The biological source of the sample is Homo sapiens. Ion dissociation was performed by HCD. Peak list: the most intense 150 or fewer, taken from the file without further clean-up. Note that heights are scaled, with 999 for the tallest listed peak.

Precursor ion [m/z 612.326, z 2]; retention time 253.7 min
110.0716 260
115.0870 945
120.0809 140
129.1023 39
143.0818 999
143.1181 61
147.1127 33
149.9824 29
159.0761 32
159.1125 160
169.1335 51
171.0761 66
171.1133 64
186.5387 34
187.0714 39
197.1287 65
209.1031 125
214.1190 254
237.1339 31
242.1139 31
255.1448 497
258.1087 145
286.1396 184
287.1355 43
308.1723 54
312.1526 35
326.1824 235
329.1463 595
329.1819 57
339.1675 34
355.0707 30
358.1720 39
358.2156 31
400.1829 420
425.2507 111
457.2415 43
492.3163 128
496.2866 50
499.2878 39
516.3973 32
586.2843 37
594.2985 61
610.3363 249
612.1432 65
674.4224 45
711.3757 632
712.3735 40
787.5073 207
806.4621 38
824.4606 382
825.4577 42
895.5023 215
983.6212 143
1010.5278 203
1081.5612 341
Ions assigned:
255.14  y2 +HV
326.18  y3 +A
425.25  y4 +V
496.29  y5 +A
610.34  y6 +N
711.38  y7 +T
824.46  y8 +L
895.50  y9 +A
1010.53  y10 +D
1081.56  y11 +A
143.08  b1 +[Carbamyl]-V
214.12  b2 +A
329.15  b3 +D
400.18  b4 +A
237.13  y2-H2O
308.17  y3-H2O
806.46  y8-H2O
115.09  a1
143.12  int. AV-CO
159.08  int. AD-CO
171.11  int. AV
187.07  int. AD
209.10  int. AH
258.11  int. ADA
287.14  int. TNA
329.18  int. LTN
110.07  Imm-H
712.37  y7 13C
825.46  y8 13C
Peptide: [Carbamyl]-VADALTNAVAHV 0.99
Molecular formula: C52H86N16O18; Intensity explained: 80%; Cleavages seen: 10 of 11